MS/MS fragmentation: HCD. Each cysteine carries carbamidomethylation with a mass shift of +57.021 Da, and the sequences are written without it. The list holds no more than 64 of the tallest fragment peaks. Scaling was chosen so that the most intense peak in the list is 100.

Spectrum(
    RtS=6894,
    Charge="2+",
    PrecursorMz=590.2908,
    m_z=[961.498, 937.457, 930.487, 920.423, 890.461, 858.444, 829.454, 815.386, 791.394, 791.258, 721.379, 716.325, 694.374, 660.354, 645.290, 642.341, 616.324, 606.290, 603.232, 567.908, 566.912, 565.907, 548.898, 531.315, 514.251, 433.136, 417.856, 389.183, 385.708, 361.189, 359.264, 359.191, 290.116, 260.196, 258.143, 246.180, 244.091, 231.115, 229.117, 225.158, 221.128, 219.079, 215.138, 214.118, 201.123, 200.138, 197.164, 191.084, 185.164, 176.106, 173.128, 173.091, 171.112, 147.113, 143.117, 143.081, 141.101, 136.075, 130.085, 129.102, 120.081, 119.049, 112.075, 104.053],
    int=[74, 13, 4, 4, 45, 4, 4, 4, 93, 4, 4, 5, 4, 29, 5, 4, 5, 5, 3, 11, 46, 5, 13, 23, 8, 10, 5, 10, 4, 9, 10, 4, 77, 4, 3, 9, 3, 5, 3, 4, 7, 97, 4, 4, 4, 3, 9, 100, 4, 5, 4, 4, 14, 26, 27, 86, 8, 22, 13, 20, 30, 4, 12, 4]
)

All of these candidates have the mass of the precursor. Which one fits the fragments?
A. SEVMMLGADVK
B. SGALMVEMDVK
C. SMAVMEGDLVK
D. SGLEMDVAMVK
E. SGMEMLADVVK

Option C: SMAVMEGDLVK. Counting the matched b and y ions gives 2 for A, 2 for B, 11 for C, 3 for D and 3 for E.

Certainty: almost certain, 99%
Fragment ions:
- y_1, 147.113
- y_2, 246.180
- y_3, 359.264
- y_5, 531.315
- y_6, 660.354
- y_7, 791.394
- y_8, 890.461
- y_9, 961.498
- b_2, 219.079
- b_3, 290.116
- b_4, 389.183
- y_1-H2O, 129.102
- y_1-NH3, 130.085
- y_6-H2O, 642.341
- a_2, 191.084
- a_4, 361.189
- AV-CO internal, 143.117
- AV internal, 171.112
- DL-CO internal, 201.123
- DL internal, 229.117
- VM internal, 231.115
- MEGD internal, 433.136
- Imm-M, 104.053